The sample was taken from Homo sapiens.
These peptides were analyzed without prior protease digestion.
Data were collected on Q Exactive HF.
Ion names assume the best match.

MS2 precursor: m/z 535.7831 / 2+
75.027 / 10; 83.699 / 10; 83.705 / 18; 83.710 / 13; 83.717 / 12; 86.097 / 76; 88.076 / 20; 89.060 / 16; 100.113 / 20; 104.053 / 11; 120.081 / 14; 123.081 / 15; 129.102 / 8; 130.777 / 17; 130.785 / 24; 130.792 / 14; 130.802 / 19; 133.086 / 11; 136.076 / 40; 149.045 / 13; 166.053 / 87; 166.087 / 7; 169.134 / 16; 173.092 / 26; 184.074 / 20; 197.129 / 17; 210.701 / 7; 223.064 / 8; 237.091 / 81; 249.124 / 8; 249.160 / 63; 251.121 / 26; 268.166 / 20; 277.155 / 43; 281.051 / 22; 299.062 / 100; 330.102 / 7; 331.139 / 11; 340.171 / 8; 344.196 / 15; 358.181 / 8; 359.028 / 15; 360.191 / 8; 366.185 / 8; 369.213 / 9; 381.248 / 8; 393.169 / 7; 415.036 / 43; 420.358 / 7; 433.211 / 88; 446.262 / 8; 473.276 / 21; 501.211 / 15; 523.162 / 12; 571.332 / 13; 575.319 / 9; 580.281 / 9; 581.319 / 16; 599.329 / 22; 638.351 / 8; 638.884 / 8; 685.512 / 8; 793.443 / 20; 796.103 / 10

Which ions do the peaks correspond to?
166.053: y1 +M[+15.9949]
237.091: y2 +A
433.211: y4 +PV
580.281: y5 +F
277.155: b2 +IY
638.351: b5 +LTF
173.092: y2-64
369.213: y4-64
473.276: b4-18
249.160: a2
268.166: PVA internal
344.196: FPV internal
86.097: immonium L/I
104.053: immonium M
120.081: immonium F
136.076: immonium Y

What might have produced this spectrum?
IYLTFPVAM[+15.9949] (confidence 99%)

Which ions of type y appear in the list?
y1, y2, y4 and y5.

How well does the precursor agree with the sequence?
We calculate m/z 535.7832, so the error is -0.1 ppm.

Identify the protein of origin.
Protein PET100 homolog, mitochondrial (PET100, P0DJ07), residues 12 to 20.

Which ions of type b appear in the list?
b2 and b5.